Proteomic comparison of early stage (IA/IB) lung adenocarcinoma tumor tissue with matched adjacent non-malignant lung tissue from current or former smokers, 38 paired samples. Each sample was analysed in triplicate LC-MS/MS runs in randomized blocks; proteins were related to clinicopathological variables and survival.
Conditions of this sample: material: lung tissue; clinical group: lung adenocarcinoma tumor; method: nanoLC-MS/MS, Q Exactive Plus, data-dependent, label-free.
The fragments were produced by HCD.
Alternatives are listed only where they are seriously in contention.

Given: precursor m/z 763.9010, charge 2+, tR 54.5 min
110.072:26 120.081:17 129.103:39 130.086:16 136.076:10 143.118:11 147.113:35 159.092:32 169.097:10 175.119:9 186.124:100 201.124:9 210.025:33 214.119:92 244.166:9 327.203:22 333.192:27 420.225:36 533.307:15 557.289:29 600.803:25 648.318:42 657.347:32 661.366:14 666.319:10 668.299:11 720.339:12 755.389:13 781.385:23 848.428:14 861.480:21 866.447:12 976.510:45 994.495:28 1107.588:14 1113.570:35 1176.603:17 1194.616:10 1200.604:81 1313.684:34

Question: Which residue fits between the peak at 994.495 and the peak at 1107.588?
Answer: Here the gap is 113.093, a match for leucine or isoleucine (L/I) with its residue mass of 113.084.

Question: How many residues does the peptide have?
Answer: 13 residues in total.

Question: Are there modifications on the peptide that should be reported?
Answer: No.

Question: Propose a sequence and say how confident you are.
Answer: NVISHDSIQISWK, very strong, 99%

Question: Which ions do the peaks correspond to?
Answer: 110.072 -> immonium H, 129.103 -> y1-18, 130.086 -> y1-17, 147.113 -> y1, 159.092 -> immonium W, 186.124 -> a2, 201.124 -> int IS, 214.119 -> b2, 327.203 -> b3, 333.192 -> y2, 420.225 -> y3, 533.307 -> y4, 557.289 -> y9^2, 600.803 -> y10^2, 657.347 -> y11^2, 661.366 -> y5, 666.319 -> b6, 755.389 -> precursor-17^2, 848.428 -> b8-18, 861.480 -> y7, 976.510 -> y8, 994.495 -> b9, 1107.588 -> b10, 1113.570 -> y9, 1176.603 -> b11-18, 1194.616 -> b11, 1200.604 -> y10, 1313.684 -> y11

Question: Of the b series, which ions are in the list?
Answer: b2, b3, b6, b9, b10 and b11.

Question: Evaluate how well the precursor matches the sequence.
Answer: Theory gives m/z 763.9017; the error is then -0.9 ppm.

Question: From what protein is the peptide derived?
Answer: Collagen alpha-1(XIV) chain (COL14A1, Q05707), residues 39 to 51.

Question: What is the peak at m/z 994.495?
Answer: m/z 994.495, ion b9, the first 9 residues (NVISHDSIQ), charge 1+.